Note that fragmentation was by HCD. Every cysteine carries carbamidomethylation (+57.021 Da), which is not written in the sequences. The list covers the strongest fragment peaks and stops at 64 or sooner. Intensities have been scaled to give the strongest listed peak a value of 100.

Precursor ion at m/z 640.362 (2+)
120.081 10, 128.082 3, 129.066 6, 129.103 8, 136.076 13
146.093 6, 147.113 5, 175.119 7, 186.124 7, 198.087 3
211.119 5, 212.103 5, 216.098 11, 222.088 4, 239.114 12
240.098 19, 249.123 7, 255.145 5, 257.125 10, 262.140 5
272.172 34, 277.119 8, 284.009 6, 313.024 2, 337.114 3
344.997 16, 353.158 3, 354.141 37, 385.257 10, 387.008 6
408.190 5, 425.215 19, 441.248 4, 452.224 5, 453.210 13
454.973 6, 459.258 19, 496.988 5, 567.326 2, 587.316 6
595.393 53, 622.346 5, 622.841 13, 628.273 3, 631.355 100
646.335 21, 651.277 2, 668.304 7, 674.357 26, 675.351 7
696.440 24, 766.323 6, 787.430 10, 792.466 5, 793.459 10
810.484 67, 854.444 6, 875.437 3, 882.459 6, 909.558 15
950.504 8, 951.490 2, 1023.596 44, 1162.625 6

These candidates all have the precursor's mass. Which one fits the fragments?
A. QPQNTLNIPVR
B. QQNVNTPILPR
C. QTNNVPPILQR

B: QQNVNTPILPR. Series b and y, matched ions: 1 for A, 9 for B and 1 for C.

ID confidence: high
Peak annotations: precursor-H2O(2+) (631.355) | y7 (810.484) | y5 (595.393) | y9 (1023.596) | b3-NH3 (354.141) | y2 (272.172) | y6 (696.440) | b2-NH3 (240.098) | y8 (909.558) | b4-NH3 (453.210) | b2-H2O (239.114) | int. NT (216.098) | y3 (385.257) | y7-NH3 (793.459) | b2 (257.125) | b6-NH3 (668.304) | y1 (175.119) | y2-NH3 (255.145) | y7-H2O (792.466) | b4-H2O (452.224) | int. NT-H2O (198.087) | b3-H2O (353.158) | y10-H2O(2+) (567.326)